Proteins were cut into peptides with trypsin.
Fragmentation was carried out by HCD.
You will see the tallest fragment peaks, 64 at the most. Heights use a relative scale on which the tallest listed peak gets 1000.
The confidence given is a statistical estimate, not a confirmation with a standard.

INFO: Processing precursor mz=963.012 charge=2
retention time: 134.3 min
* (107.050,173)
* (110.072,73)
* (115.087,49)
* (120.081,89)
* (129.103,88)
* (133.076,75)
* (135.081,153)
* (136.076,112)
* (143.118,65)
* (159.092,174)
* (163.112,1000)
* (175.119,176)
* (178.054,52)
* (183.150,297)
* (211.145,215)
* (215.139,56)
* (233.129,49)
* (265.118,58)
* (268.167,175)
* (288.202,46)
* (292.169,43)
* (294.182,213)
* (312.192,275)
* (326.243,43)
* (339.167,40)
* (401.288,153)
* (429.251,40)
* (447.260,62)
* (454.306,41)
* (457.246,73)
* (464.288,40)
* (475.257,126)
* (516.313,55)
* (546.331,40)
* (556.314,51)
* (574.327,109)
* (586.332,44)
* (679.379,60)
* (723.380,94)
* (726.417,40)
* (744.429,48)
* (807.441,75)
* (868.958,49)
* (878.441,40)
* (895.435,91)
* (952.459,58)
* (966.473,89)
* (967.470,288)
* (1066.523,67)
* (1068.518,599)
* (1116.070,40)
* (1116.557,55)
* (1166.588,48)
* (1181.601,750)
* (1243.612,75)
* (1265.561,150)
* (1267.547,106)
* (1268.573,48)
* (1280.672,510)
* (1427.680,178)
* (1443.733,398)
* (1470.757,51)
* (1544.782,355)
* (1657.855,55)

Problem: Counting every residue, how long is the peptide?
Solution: A total of 16 residues.

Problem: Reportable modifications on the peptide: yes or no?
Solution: Yes. Modification entry: carbamidomethylation on C10.

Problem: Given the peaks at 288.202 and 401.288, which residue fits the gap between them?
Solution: The residue matching the gap of 113.086 is leucine or isoleucine (L/I), residue mass 113.084.

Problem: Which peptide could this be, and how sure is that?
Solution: GLPLTYVITC(+57.02)QYDLLR, 99%

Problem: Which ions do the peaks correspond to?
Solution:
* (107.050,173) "?"
* (110.072,73) "?"
* (115.087,49) "?"
* (120.081,89) "?"
* (129.103,88) "?"
* (133.076,75) "?"
* (135.081,153) "?"
* (136.076,112) "imm Y"
* (143.118,65) "a2"
* (159.092,174) "?"
* (163.112,1000) "?"
* (175.119,176) "y1"
* (178.054,52) "?"
* (183.150,297) "int. LP-CO"
* (211.145,215) "int. LP"
* (215.139,56) "int. LT"
* (233.129,49) "?"
* (265.118,58) "int. TY"
* (268.167,175) "b3"
* (288.202,46) "y2"
* (292.169,43) "?"
* (294.182,213) "int. PLT-H2O"
* (312.192,275) "int. PLT"
* (326.243,43) "?"
* (339.167,40) "?"
* (401.288,153) "y3"
* (429.251,40) "?"
* (447.260,62) "?"
* (454.306,41) "?"
* (457.246,73) "?"
* (464.288,40) "b5-H2O"
* (475.257,126) "int. PLTY"
* (516.313,55) "y4"
* (546.331,40) "?"
* (556.314,51) "?"
* (574.327,109) "int. PLTYV"
* (586.332,44) "?"
* (679.379,60) "y5"
* (723.380,94) "?"
* (726.417,40) "b7-H2O"
* (744.429,48) "b7"
* (807.441,75) "y6"
* (868.958,49) "y14-H2O++"
* (878.441,40) "?"
* (895.435,91) "?"
* (952.459,58) "?"
* (966.473,89) "?"
* (967.470,288) "y7"
* (1066.523,67) "?"
* (1068.518,599) "y8"
* (1116.070,40) "?"
* (1116.557,55) "?"
* (1166.588,48) "?"
* (1181.601,750) "y9"
* (1243.612,75) "?"
* (1265.561,150) "?"
* (1267.547,106) "?"
* (1268.573,48) "?"
* (1280.672,510) "y10"
* (1427.680,178) "?"
* (1443.733,398) "y11"
* (1470.757,51) "?"
* (1544.782,355) "y12"
* (1657.855,55) "y13"

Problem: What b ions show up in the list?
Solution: b3 and b7.

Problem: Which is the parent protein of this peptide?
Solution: Arylacetamide deacetylase (AADAC, P22760), residues 331 to 346.

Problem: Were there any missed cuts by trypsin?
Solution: None present.

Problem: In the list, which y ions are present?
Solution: y1, y2, y3, y4, y5, y6, y7, y8, y9, y10, y11, y12 and y13.